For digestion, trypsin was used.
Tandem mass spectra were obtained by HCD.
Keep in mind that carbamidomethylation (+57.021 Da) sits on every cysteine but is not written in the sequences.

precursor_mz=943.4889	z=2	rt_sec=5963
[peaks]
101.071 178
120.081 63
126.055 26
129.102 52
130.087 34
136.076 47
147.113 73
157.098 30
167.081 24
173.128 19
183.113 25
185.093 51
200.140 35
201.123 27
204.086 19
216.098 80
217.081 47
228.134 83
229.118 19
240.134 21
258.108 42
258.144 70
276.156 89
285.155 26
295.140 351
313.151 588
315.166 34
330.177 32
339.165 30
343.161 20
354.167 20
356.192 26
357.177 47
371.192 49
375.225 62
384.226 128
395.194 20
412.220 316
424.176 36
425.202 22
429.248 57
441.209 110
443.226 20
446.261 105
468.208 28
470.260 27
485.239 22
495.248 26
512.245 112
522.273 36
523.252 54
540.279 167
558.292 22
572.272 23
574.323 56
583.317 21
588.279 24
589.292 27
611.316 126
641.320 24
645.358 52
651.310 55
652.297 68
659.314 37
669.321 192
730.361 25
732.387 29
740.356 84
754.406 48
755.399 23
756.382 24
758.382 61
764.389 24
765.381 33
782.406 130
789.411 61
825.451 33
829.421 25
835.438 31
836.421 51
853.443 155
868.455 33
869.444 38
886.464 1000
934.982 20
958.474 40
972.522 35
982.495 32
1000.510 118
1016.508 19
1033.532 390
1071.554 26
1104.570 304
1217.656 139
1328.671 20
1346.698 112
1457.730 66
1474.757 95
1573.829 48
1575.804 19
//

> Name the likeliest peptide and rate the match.
PSQVQELAFPGSAQAVEK
Estimated confidence: very high

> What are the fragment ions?
147.113 = y1; 276.156 = y2; 375.225 = y3; 446.261 = y4; 574.323 = y5; 645.358 = y6; 732.387 = y7; 789.411 = y8; 886.464 = y9; 1033.532 = y10; 1104.570 = y11; 1217.656 = y12; 1346.698 = y13; 1474.757 = y14; 1573.829 = y15; 185.093 = b2; 313.151 = b3; 412.220 = b4; 540.279 = b5; 669.321 = b6; 782.406 = b7; 853.443 = b8; 1000.510 = b9; 129.102 = y1-H2O; 130.087 = y1-NH3; 258.144 = y2-H2O; 868.455 = y9-H2O; 869.444 = y9-NH3; 1016.508 = y10-NH3; 1457.730 = y14-NH3; 167.081 = b2-H2O; 295.140 = b3-H2O; 395.194 = b4-NH3; 522.273 = b5-H2O; 523.252 = b5-NH3; 651.310 = b6-H2O; 652.297 = b6-NH3; 764.389 = b7-H2O; 765.381 = b7-NH3; 835.438 = b8-H2O; 836.421 = b8-NH3; 982.495 = b9-H2O; 157.098 = a2; 285.155 = a3; 384.226 = a4; 754.406 = a7; 825.451 = a8; 972.522 = a9; 934.982 = parent-NH3++; 200.140 = int. QV-CO; 201.123 = int. VE-CO; 216.098 = int. SQ; 228.134 = int. QV; 229.118 = int. VE; 258.108 = int. QE; 315.166 = int. SQV; 339.165 = int. VQE-H2O; 356.192 = int. QVQ; 357.177 = int. VQE; 371.192 = int. QEL; 429.248 = int. LAFP; 441.209 = int. PGSAQ; 443.226 = int. SQVQ; 470.260 = int. VQEL; 485.239 = int. QVQE; 512.245 = int. PGSAQA; 101.071 = imm(Q); 120.081 = imm(F)

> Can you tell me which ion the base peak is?
That peak, m/z 886.464, is y9: the last 9 residues (PGSAQAVEK), charge 1+.